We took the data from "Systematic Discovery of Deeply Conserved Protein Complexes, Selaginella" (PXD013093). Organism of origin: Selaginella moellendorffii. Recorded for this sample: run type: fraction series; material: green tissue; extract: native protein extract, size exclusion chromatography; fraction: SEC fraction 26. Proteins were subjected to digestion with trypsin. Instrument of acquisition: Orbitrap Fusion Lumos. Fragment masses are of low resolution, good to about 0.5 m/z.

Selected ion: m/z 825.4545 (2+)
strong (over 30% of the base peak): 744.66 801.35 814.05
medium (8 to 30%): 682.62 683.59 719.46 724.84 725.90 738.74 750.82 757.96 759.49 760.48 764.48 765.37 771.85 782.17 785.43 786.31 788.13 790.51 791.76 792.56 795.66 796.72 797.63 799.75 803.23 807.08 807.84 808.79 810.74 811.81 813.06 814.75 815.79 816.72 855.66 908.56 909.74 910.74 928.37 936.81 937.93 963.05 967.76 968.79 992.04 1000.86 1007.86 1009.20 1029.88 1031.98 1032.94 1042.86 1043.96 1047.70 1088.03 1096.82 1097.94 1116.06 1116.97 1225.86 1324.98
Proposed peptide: LVIVEEGDIGTYTIK
P(correct): 99%
Modified residues: none
Monoisotopic mass: 1648.8924 Da
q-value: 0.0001
Neutral mass: 1648.894 Da
Labelled peaks: y6 682.62; b6 683.59; y7 795.66; b8 855.66; y8 910.74; y9 967.76; y10 1096.82; y10 13C 1097.94; y11 1225.86; y12 1324.98